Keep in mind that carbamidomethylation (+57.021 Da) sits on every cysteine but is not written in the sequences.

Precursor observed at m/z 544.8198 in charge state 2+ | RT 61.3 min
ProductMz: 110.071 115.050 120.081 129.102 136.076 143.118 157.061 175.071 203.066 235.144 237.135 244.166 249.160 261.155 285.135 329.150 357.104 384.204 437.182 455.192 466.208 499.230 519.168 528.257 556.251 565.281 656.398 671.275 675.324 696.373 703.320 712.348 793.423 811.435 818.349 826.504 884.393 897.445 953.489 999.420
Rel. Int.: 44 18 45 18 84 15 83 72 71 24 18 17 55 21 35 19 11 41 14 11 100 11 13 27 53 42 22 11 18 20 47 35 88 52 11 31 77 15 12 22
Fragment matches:
- y1-H2O, 129.102
- immonium Y, 136.076
- a2, 235.144
- y6, 656.398
- y8, 826.504
Interpretation: YVGLPLAVEK
Estimated probability: 60%
Neutral mass: 1087.625 Da

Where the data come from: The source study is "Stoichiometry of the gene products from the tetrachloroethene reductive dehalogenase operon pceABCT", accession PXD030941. Proteins were cut into peptides with trypsin. Instrument | Orbitrap Exploris 480.